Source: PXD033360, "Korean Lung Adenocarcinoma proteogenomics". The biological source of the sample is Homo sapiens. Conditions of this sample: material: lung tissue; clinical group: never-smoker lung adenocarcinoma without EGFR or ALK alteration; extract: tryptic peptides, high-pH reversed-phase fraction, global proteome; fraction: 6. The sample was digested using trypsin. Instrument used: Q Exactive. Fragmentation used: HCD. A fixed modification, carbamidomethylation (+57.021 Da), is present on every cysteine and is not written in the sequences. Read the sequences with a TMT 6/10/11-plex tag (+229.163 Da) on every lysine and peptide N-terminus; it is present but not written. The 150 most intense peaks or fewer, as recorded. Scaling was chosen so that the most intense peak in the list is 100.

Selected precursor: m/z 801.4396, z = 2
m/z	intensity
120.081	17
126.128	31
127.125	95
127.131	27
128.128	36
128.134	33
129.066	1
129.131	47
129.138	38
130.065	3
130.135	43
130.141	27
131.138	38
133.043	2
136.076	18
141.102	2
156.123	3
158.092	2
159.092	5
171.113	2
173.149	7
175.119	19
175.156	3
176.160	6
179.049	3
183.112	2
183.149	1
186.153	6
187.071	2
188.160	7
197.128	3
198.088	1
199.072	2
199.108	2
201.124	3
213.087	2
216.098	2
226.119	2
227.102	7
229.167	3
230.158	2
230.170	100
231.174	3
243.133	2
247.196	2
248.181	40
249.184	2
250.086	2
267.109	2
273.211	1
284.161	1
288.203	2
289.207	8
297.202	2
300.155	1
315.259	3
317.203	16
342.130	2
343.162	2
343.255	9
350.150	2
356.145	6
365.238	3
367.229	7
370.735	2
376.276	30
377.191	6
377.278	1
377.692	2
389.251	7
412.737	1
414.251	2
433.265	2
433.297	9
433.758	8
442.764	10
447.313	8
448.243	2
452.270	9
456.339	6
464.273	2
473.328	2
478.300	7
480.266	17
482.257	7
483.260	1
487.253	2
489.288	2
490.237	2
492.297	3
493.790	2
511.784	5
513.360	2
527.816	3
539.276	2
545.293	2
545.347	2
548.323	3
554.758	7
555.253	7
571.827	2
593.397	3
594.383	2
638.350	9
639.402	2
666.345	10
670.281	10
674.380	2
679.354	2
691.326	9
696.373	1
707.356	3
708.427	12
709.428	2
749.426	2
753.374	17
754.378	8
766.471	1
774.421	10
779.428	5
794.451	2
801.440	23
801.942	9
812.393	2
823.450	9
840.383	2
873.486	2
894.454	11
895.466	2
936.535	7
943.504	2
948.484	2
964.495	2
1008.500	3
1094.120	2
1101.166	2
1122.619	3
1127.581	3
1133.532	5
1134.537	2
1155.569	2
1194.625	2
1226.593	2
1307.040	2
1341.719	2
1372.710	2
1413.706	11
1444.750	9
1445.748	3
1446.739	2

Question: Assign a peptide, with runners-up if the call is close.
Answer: SYWLDNFAK, secure

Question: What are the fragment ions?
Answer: 230.170 whole tag, 127.125 reporter ion, 129.131 reporter ion, 130.135 reporter ion, 131.138 reporter ion, 129.138 reporter ion, 128.128 reporter ion, 128.134 reporter ion, 126.128 reporter ion, 376.276 y1, 127.131 reporter ion, 130.141 reporter ion, 801.440 precursor 2+, 136.076 imm(Y), 480.266 b2, 120.081 imm(F), 317.203 b1, 708.427 y4, 894.454 b5, 666.345 b3, 638.350 a3, 801.942 precursor 2+ 13C, 452.270 a2, 823.450 y5, 447.313 y2, 289.207 a1, 936.535 y6, 159.092 imm(W), 779.428 b4, 231.174 whole tag 13C, 1008.500 b6, 1122.619 y7, 1127.581 a7, 895.466 b5 13C, 1155.569 b7, 594.383 y3, 343.162 int(LDN), 709.428 y4 13C, 377.278 y1 13C

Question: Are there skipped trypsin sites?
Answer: None.

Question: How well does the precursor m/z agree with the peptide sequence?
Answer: Theory gives m/z 801.4400; the error is then -0.5 ppm.

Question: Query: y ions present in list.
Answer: y1, y2, y3, y4, y5, y6 and y7.

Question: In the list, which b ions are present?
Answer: b1, b2, b3, b4, b5, b6 and b7.